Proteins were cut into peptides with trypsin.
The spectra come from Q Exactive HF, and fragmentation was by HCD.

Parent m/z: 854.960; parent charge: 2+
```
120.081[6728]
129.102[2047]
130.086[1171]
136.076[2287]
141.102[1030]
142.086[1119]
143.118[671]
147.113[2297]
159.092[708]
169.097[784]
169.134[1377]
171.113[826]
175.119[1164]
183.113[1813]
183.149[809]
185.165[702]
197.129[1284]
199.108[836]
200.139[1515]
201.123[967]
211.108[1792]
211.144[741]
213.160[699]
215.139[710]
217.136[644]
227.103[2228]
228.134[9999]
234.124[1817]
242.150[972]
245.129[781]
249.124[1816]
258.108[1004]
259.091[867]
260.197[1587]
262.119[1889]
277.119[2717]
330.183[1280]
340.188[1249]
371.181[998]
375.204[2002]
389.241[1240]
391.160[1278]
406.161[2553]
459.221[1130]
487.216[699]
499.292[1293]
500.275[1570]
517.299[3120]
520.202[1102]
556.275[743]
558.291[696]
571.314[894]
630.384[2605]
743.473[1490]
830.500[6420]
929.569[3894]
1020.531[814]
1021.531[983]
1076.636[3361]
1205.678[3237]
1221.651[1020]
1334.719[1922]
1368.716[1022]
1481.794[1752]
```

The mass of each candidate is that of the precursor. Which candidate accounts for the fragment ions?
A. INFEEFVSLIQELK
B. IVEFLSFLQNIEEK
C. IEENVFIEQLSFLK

Final answer: A, INFEEFVSLIQELK. Matching the b and y ions to the spectrum gives 14 for A, 3 for B and 2 for C.

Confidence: near certain, 99%
Marked peaks:
mz,ion
147.11,y1
260.20,y2
389.24,y3
517.30,y4
630.38,y5
743.47,y6
830.50,y7
929.57,y8
1076.64,y9
1205.68,y10
1334.72,y11
1481.79,y12
228.13,b2
375.20,b3
129.10,y1-18
130.09,y1-17
499.29,y4-18
500.28,y4-17
211.11,b2-17
487.22,b4-17
200.14,a2
183.11,internal SL-18
201.12,internal SL
234.12,internal NF-28
242.15,internal IQ
249.12,internal FE-28
258.11,internal QE
259.09,internal EE
262.12,internal NF
277.12,internal FE
391.16,internal NFE
406.16,internal FEE
520.20,internal NFEE
120.08,Imm-F